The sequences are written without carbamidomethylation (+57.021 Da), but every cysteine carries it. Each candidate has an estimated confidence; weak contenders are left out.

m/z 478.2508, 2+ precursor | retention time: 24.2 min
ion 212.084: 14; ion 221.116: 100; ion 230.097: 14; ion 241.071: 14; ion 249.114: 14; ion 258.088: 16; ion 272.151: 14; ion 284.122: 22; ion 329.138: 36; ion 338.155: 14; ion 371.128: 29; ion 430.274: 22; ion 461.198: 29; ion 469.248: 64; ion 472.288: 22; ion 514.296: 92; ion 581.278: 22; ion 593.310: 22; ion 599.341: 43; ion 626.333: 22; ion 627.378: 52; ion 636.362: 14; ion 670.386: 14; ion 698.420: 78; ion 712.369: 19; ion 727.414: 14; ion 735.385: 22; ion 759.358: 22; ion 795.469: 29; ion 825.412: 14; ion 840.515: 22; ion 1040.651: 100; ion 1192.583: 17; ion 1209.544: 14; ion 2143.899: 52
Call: CPAIELPR (confidence 99%)
Mods: only the fixed ones | Formula: C41H70N12O12S | Precursor error: -9.0 ppm | Matched intensity: 31% | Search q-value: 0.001 | Neutral mass: 954.487 Da
Labelled peaks: y4+ at 514.296; y5+ +I at 627.378; y6+ +A at 698.420; y7+ +P at 795.469; b2+ +CP at 258.088; a2+ at 230.097; parent-H2O++ at 469.248

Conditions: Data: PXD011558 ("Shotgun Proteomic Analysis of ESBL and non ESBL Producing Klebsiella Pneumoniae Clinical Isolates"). Sample from Klebsiella pneumoniae subsp. pneumoniae KP5-1. Peptides were generated by digestion with trypsin. Data acquired on TripleTOF 5600.